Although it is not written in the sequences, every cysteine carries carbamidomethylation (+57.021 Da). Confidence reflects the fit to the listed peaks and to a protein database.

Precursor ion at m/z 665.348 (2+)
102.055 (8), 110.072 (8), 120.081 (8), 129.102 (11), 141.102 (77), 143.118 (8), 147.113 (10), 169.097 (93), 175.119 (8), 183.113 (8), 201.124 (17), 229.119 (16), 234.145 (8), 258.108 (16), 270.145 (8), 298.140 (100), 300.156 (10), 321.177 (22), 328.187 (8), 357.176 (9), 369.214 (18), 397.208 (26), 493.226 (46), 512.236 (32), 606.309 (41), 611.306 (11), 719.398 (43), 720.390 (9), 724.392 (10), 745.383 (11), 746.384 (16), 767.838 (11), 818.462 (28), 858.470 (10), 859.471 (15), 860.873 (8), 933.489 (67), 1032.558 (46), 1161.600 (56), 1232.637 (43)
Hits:
- PAEVDVLLGDSSK [99%]
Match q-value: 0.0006
Protein match: GDP-mannose 4,6-dehydratase (gmd, A0A3G8M7U0)
Measured neutral mass: 1328.681 Da
Order not shown by the fragments: G9-D10
Identified fragments: 102.055 (immonium E); 129.102 (y1-H2O); 141.102 (a2); 147.113 (y1); 169.097 (b2); 201.124 (internal-EV-CO); 229.119 (internal-EV); 234.145 (y2); 270.145 (a3); 298.140 (b3); 300.156 (internal-AEV); 321.177 (y3); 328.187 (internal-DVL); 369.214 (a4); 397.208 (b4); 493.226 (y5); 512.236 (b5); 606.309 (y6); 611.306 (b6); 719.398 (y7); 724.392 (b7); 818.462 (y8); 933.489 (y9); 1032.558 (y10); 1161.600 (y11); 1232.637 (y12)

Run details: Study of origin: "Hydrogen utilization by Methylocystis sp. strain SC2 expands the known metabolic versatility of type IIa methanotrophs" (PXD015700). Derived from Methylocystis hydrogenophila. Experimental condition: strain: SC2; material: cells. Digestion protease: trypsin. Mass spectrometer used: Q Exactive.